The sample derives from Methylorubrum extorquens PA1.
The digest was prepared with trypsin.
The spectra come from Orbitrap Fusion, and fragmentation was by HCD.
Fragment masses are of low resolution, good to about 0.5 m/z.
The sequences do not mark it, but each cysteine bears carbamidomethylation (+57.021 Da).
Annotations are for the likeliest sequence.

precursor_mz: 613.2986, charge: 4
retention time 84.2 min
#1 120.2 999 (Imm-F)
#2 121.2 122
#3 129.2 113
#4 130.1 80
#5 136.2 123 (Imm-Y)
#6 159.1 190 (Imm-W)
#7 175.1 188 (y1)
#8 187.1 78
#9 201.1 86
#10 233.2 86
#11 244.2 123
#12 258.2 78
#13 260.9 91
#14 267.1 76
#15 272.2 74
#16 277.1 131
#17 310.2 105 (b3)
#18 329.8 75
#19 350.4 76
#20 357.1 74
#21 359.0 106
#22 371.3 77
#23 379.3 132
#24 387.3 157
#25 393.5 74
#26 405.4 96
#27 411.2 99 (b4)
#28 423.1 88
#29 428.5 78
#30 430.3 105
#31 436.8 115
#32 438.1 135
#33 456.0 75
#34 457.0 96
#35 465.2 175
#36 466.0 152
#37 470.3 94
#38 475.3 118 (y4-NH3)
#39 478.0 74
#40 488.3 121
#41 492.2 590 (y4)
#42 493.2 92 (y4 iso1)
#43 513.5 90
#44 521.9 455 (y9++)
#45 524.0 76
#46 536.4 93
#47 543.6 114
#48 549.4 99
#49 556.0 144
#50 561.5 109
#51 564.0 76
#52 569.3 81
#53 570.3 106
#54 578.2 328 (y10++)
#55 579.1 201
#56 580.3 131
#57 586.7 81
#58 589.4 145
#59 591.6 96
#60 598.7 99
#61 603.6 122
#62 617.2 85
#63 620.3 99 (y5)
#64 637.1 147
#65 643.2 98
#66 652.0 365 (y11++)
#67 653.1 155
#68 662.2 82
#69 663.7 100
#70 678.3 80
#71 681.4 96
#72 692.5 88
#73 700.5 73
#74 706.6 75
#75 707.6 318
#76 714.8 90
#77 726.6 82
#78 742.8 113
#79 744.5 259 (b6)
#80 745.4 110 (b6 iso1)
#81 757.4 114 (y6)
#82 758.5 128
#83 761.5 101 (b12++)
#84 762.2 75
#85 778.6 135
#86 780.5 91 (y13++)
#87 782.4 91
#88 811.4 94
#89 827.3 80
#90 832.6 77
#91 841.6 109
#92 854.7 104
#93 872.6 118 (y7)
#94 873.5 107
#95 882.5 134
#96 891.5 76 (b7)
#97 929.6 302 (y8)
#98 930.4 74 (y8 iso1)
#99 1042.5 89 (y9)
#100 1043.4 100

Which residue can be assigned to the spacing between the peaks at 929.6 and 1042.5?
Subtraction gives 112.9, which matches the residue mass of leucine or isoleucine (L/I) (113.1).

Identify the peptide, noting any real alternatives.
AHTTWFFEQFLLGDHQPGYR, 99%

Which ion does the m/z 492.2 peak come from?
It is y4 at m/z 492.2: the last 4 residues (PGYR), charge 1+.

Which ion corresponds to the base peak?
The peak at m/z 120.2 is assigned to Imm-F, which represents the immonium ion of phenylalanine.

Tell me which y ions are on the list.
y1, y4, y5, y6, y7, y8, y9, y10, y11 and y13.

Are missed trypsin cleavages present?
No missed sites.